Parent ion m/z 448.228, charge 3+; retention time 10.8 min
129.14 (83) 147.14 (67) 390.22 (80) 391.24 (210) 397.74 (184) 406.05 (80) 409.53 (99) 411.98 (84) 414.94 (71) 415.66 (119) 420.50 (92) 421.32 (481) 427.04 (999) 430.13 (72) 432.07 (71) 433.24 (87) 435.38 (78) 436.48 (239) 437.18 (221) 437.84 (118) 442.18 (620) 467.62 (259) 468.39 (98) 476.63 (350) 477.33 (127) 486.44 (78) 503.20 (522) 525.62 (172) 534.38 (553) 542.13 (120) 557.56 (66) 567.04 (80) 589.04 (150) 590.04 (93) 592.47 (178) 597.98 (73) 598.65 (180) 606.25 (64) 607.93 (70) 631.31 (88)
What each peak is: y1-18 = 129.14, y1 = 147.14, y3 = 390.22, b3 = 391.24, y6^2+ = 397.74, b4-18 = 430.13, parent-18^3+ = 442.18, y8^2+ = 476.63, y4 = 503.20, y9^2+ or b9^2+ = 534.38, b10^2+ or y10^2+ = 598.65, y5 = 631.31
Call: M[+15.9949]KDGTYKLNEK
Confidence in the match: 99%
Mods: oxidation on M1; Formula: C57H95N15O20S; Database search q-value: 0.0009; Observed mass: 1341.662 Da; Residues whose order the peaks leave open: M1-D3, G4-T5, N9-E10

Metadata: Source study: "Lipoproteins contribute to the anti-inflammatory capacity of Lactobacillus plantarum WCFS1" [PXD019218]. Taxonomy: Lactiplantibacillus plantarum WCFS1. The sample: strain: WCFS1; material: culture supernatant proteins; medium: chemically defined medium; extract: TCA precipitation, SDS-PAGE gel slices; genotype: lgt deletion mutant; fraction: gel slice 5. Protein cleavage by trypsin. Precursors were fragmented using CID; instrument: LTQ Orbitrap. Fragment m/z values are accurate only to about 0.5.